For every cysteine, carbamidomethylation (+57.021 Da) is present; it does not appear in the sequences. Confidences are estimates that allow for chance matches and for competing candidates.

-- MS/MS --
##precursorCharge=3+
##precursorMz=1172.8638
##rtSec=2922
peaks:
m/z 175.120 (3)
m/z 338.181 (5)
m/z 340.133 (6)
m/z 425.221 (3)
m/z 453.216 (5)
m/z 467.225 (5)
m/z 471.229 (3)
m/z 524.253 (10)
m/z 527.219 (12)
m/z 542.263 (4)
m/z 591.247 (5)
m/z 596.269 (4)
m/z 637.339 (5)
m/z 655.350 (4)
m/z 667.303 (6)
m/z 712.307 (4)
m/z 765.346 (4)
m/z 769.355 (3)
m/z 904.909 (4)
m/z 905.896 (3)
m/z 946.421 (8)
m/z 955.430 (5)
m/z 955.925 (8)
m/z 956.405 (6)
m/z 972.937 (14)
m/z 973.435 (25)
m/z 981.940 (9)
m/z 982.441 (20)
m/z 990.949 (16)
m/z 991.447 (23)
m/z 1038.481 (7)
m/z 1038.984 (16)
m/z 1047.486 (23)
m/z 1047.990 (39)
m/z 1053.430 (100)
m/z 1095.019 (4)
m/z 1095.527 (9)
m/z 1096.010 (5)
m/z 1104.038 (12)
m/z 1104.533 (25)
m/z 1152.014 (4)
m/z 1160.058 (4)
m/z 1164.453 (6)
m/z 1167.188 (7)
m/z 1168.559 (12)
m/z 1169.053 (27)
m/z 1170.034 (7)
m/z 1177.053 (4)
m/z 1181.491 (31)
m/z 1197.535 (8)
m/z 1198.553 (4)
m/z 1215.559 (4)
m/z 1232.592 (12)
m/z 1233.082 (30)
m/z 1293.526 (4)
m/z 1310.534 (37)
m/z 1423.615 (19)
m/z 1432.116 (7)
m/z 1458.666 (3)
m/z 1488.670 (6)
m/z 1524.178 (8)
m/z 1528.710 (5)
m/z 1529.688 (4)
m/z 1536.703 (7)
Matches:
* EPMLAIDCREPYAFDTALLEQPCEAEEYR - almost certain
Calculated monoisotopic mass: 3515.5683 Da | Backbone bonds with an ion: 16 of 28
Peak assignments:
m/z 175.120: y1
m/z 338.181: y2
m/z 467.225: y3
m/z 596.269: y4
m/z 667.303: y5
m/z 1053.430: y8
m/z 527.219: y8 2+
m/z 1181.491: y9
m/z 591.247: y9 2+
m/z 1310.534: y10
m/z 1423.615: y11
m/z 712.307: y11 2+
m/z 1536.703: y12
m/z 471.229: b4
m/z 542.263: b5
m/z 655.350: b6
m/z 1215.559: b10
m/z 904.909: b15 2+
m/z 955.430: b16 2+
m/z 990.949: b17 2+
m/z 1047.486: b18 2+
m/z 1104.038: b19 2+
m/z 1168.559: b20 2+
m/z 1232.592: b21 2+
m/z 1164.453: y9-NH3
m/z 1293.526: y10-NH3
m/z 340.133: b3-H2O
m/z 453.216: b4-H2O
m/z 524.253: b5-H2O
m/z 637.339: b6-H2O
m/z 1197.535: b10-H2O
m/z 1528.710: b13-H2O
m/z 1529.688: b13-NH3
m/z 765.346: b13-NH3 2+
m/z 946.421: b16-H2O 2+
m/z 981.940: b17-H2O 2+
m/z 982.441: b17-NH3 2+
m/z 1038.481: b18-H2O 2+
m/z 1038.984: b18-NH3 2+
m/z 1095.019: b19-H2O 2+
m/z 1095.527: b19-NH3 2+
m/z 1167.188: prec-NH3 3+
m/z 955.925: b16 2+ 13C
m/z 991.447: b17 2+ 13C
m/z 1047.990: b18 2+ 13C
m/z 1104.533: b19 2+ 13C
m/z 1169.053: b20 2+ 13C

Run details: Recorded for this sample: run type: standard. The peptide ions were fragmented by HCD. No biological sample was used; the peptides were synthesised.